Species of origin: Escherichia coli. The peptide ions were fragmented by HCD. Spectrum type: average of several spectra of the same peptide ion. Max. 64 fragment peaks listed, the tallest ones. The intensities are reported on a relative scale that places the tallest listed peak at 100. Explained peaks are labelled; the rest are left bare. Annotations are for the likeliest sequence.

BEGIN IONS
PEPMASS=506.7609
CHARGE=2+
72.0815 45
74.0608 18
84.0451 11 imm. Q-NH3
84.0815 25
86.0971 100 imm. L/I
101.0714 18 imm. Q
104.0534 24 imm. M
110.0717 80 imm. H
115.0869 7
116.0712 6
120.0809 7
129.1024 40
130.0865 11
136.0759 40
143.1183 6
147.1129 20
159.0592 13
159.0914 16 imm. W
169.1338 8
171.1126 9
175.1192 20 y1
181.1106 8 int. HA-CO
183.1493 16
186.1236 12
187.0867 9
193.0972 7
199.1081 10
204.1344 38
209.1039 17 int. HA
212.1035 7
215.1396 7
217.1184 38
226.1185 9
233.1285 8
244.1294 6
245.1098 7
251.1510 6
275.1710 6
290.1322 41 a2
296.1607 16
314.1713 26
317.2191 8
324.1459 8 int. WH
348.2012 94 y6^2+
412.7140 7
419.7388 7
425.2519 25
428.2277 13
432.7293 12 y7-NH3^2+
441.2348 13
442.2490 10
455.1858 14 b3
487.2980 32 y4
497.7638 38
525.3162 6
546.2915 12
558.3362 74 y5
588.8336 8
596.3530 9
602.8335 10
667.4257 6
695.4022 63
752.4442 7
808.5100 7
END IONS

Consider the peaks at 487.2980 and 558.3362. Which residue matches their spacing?
Delta = 71.0382; match: alanine (A) (residue mass 71.0371).

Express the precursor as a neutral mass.
Computed: 1011.507 Da. Method: (m/z − 1.00728) × 2.

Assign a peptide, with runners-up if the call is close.
MWHAAQIR
ID confidence: confident

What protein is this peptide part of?
Glutathione reductase (gor, P06715), residues 53 to 60.

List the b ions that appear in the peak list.
b3.

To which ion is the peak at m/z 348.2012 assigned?
The signal at m/z 348.2012 corresponds to y6^2+, namely the last 6 residues (HAAQIR), charge 2+.